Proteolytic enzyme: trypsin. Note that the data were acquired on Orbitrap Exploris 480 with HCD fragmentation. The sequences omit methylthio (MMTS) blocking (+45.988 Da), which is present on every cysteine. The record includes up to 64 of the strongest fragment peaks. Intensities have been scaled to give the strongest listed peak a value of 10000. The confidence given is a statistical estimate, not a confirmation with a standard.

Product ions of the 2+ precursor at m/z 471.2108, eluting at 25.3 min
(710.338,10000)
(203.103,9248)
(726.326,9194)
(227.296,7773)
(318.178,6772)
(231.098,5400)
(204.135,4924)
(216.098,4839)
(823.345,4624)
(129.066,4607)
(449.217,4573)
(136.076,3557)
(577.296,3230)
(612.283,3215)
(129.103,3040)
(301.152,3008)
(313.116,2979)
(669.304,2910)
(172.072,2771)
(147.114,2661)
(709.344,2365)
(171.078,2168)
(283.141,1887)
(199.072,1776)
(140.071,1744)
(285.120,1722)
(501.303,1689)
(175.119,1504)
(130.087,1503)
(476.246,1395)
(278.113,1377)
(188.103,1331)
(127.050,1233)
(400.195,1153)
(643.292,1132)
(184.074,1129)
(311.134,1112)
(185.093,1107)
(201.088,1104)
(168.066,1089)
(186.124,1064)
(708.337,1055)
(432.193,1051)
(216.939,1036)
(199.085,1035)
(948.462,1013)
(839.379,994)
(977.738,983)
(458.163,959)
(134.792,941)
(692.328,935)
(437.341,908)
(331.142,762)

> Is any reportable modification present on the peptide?
The answer is no.

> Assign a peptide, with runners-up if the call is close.
TNGGYMNGK [99%]

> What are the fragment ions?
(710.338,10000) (n/a)
(203.103,9248) (n/a)
(726.326,9194) (y7)
(227.296,7773) (n/a)
(318.178,6772) (y3)
(231.098,5400) (n/a)
(204.135,4924) (y2)
(216.098,4839) (b2)
(823.345,4624) (y8-NH3)
(129.066,4607) (n/a)
(449.217,4573) (y4)
(136.076,3557) (immonium Y)
(577.296,3230) (n/a)
(612.283,3215) (y5)
(129.103,3040) (y1-H2O)
(301.152,3008) (y3-NH3)
(313.116,2979) (b4-NH3)
(669.304,2910) (y6)
(172.072,2771) (internal NG)
(147.114,2661) (y1)
(709.344,2365) (n/a)
(171.078,2168) (n/a)
(283.141,1887) (n/a)
(199.072,1776) (b2-NH3)
(140.071,1744) (n/a)
(285.120,1722) (n/a)
(501.303,1689) (n/a)
(175.119,1504) (n/a)
(130.087,1503) (y1-NH3)
(476.246,1395) (n/a)
(278.113,1377) (internal GGY)
(188.103,1331) (a2)
(127.050,1233) (n/a)
(400.195,1153) (n/a)
(643.292,1132) (n/a)
(184.074,1129) (n/a)
(311.134,1112) (n/a)
(185.093,1107) (n/a)
(201.088,1104) (n/a)
(168.066,1089) (n/a)
(186.124,1064) (y2-H2O)
(708.337,1055) (n/a)
(432.193,1051) (y4-NH3)
(216.939,1036) (n/a)
(199.085,1035) (n/a)
(948.462,1013) (n/a)
(839.379,994) (n/a)
(977.738,983) (n/a)
(458.163,959) (n/a)
(134.792,941) (n/a)
(692.328,935) (n/a)
(437.341,908) (n/a)
(331.142,762) (n/a)

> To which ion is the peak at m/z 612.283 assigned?
The annotation at m/z 612.283 is y5, which stands for the last 5 residues (YMNGK), charge 1+.